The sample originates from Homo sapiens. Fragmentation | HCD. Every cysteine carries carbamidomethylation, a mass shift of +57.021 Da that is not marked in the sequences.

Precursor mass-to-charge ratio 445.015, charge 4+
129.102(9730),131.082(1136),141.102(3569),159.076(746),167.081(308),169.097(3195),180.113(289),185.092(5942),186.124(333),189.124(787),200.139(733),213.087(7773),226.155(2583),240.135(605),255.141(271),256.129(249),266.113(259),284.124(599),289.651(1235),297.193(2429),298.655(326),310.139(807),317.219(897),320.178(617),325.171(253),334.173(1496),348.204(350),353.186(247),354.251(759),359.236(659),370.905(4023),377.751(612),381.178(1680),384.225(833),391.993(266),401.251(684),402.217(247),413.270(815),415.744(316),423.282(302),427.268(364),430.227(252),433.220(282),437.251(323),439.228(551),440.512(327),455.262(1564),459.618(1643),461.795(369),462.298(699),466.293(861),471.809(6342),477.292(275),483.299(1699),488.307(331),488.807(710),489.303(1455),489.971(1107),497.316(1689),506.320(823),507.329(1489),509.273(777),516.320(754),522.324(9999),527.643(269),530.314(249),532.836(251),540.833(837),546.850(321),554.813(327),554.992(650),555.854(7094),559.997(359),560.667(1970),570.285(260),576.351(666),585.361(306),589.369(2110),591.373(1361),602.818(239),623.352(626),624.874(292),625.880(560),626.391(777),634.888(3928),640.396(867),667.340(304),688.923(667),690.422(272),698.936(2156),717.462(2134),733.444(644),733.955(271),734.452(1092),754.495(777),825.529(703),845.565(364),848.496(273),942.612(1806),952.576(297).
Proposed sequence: PDPAKSAPAPKKGSKKAV [very strong, 99%]
Monoisotopic mass: 1776.0258 Da; Explained intensity: 73%; Precursor neutral mass: 1776.031 Da; Stretches of unproven order: S14-K15, A17-V18
Fragment assignments:
| m/z | ion |
|---|---|
| 131.082 | int. SA-CO |
| 141.102 | int. PA-CO |
| 159.076 | int. SA |
| 169.097 | int. PA |
| 185.092 | a2 |
| 186.124 | int. KG |
| 189.124 | y2 |
| 200.139 | int. AK |
| 213.087 | b2 |
| 226.155 | int. PK |
| 240.135 | int. APA |
| 255.141 | b5²⁺ |
| 256.129 | int. SAP |
| 284.124 | int. DPA |
| 289.651 | b6-H2O²⁺ |
| 297.193 | int. PAK |
| 298.655 | b6²⁺ |
| 310.139 | b3 |
| 317.219 | y3 |
| 325.171 | b7-H2O²⁺ |
| 334.173 | b7²⁺ |
| 353.186 | a4 |
| 354.251 | int. PKK |
| 359.236 | y7²⁺ |
| 370.905 | y11³⁺ |
| 381.178 | b4 |
| 384.225 | int. PAKS |
| 391.993 | y16⁴⁺ |
| 401.251 | int. KKGS |
| 423.282 | y8²⁺ |
| 440.512 | parent-H2O⁴⁺ |
| 455.262 | int. PAKSA |
| 466.293 | y14³⁺ |
| 471.809 | y9²⁺ |
| 489.971 | y15³⁺ |
| 507.329 | y10²⁺ |
| 509.273 | b5 |
| 522.324 | y16³⁺ |
| 530.314 | b16³⁺ |
| 546.850 | y11-H2O²⁺ |
| 555.854 | y11²⁺ |
| 560.667 | y17³⁺ |
| 589.369 | y6 |
| 591.373 | y12²⁺ |
| 623.352 | b13²⁺ |
| 625.880 | y13-H2O²⁺ |
| 634.888 | y13²⁺ |
| 667.340 | b7 |
| 690.422 | y14-NH3²⁺ |
| 698.936 | y14²⁺ |
| 717.462 | y7 |
| 734.452 | y15²⁺ |
| 845.565 | y8 |
| 942.612 | y9 |